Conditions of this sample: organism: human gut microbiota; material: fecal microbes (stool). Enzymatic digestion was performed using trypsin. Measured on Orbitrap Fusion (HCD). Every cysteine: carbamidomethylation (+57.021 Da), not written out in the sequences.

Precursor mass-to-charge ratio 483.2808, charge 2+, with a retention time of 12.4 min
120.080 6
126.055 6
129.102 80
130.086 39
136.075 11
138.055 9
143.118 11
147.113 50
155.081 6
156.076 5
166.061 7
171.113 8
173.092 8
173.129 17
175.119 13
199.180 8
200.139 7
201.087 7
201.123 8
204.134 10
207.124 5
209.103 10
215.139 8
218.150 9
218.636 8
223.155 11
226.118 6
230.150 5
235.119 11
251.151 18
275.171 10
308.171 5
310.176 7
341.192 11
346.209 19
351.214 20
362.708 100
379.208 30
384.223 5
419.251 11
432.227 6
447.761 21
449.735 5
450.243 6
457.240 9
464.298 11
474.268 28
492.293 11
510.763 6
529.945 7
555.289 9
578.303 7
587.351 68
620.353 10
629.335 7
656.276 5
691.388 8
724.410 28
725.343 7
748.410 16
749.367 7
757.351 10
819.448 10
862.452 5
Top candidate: QIHQIAQK (firm, 99%)
Mass error: +1.7 ppm
Intensity explained: 57%
Bonds covered: 7 of 7
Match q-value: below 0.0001
Stretches of unproven order: none
Peak annotations:
y1-H2O: 129.102
y1-NH3: 130.086
y1: 147.113
int(IH-CO): 223.155
y4 2+: 230.150
int(IH): 251.151
y2: 275.171
y3: 346.209
a3: 351.214
y6 2+: 362.708
b3: 379.208
y7 2+: 419.251
int(HQIA): 450.243
int(IHQI): 492.293
y5: 587.351
b5: 620.353
b6: 691.388
y6: 724.410
b7: 819.448